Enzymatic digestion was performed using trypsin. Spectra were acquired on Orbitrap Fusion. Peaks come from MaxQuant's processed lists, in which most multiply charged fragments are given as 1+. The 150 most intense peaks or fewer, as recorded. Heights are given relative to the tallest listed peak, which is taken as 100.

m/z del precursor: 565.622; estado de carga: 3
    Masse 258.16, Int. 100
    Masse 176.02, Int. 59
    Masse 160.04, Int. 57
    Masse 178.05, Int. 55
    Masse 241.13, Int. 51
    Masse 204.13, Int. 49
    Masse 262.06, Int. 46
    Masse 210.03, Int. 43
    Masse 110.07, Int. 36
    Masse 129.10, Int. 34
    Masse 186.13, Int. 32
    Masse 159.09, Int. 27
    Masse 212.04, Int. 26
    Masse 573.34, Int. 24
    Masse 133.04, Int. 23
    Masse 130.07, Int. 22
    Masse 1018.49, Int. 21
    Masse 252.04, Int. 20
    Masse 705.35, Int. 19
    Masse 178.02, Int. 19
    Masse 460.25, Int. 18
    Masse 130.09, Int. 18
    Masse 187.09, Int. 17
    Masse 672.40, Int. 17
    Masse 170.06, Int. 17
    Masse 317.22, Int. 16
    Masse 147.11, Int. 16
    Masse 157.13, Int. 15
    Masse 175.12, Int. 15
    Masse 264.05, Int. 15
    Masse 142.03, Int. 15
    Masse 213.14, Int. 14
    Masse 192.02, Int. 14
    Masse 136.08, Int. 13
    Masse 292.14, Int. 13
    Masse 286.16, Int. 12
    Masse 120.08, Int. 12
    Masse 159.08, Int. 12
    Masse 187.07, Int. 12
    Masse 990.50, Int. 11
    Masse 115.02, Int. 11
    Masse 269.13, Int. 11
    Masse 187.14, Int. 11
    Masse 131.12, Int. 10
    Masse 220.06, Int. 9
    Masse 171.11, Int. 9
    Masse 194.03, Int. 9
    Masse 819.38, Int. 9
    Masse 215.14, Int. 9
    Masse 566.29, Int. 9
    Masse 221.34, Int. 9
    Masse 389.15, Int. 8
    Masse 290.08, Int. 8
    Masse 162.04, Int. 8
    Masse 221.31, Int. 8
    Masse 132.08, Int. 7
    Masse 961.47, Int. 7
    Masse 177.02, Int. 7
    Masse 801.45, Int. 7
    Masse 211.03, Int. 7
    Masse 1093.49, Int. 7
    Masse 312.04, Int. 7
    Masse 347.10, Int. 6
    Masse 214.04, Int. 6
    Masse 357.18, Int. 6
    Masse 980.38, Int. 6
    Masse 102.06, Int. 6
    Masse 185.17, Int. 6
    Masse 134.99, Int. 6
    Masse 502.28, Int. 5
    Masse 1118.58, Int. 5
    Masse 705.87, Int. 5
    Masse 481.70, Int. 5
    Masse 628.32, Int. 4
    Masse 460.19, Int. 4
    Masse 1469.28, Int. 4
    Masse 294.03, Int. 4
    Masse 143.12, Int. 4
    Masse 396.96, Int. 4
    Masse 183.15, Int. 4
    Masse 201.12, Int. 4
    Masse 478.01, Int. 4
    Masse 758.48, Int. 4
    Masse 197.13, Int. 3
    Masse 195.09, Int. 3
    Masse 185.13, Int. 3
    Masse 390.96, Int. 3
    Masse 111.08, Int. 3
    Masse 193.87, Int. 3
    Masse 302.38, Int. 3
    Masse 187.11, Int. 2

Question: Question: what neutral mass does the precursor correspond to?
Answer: Multiplying (m/z − 1.00728) by 3 gives a neutral mass of 1693.844 Da.

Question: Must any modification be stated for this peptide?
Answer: The answer is no.

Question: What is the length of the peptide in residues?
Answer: Residue count: 16.

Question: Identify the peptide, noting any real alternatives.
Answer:
1) WVPGHQGGESETLIGK [confident]

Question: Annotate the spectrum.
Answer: 147.11 = y1 | 204.13 = y2 | 317.22 = y3 | 990.50 = y10 | 1118.58 = y11 | 628.32 = y12++ | 286.16 = b2 | 705.35 = b6 | 819.38 = b8 | 129.10 = y1-H2O | 130.09 = y1-NH3 | 187.11 = y2-NH3 | 258.16 = a2 | 292.14 = int PGH | 102.06 = imm E | 110.07 = imm H | 159.09 = imm W | 111.08 = imm H isotope

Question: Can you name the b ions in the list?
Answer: b2, b6 and b8.

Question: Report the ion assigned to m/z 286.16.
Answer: m/z 286.16 is due to b2, that is, the first 2 residues (WV), charge 1+.

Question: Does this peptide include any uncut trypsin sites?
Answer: There are none.

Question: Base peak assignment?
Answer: The ion a2 gives the peak at m/z 258.16; it corresponds to the first 2 residues (WV), charge 1+, minus CO.